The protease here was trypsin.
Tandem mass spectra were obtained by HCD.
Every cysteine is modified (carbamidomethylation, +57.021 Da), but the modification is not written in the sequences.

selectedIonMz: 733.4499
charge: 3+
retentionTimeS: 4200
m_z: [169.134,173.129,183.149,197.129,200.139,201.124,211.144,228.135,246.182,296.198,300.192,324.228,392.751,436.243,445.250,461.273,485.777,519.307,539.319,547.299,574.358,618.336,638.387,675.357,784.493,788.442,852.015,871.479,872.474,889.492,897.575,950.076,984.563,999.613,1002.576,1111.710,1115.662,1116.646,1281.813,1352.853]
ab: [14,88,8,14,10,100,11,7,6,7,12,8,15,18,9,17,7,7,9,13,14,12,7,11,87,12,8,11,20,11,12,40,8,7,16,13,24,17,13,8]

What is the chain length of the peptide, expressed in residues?
Its length is 22 residues.

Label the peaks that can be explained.
246.182 (y2+ +VK), 461.273 (y4+ +SQ), 574.358 (y5+ +L), 784.493 (y7+ +PL), 392.751 (y7++), 897.575 (y8+ +I), 1111.710 (y10+ +TI), 1281.813 (y12+ +GI), 1352.853 (y13+ +A), 852.015 (y17++), 950.076 (y19++ +PV), 999.613 (y20++ +V), 201.124 (b2+ +TV), 300.192 (b3+ +V), 173.129 (a2+), 169.134 (VP-CO internal), 183.149 (IP-CO internal), 197.129 (VP internal), 200.139 (QV-CO internal), 211.144 (IP internal), 228.135 (QV internal), 296.198 (VVP internal), 324.228 (IIP internal), 539.319 (PLLSQ internal), 547.299 (PVVGGH internal), 638.387 (PLLSQV internal)

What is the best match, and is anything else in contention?
- TVVPVVGGHAGITIIPLLSQVK (0.99)

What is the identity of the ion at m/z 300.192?
m/z 300.192, ion b3+, the first 3 residues (TVV), charge 1+.

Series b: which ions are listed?
b2 and b3.

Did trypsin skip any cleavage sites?
None were missed.

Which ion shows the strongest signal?
The annotation at m/z 201.124 is b2+, which stands for the first 2 residues (TV), charge 1+.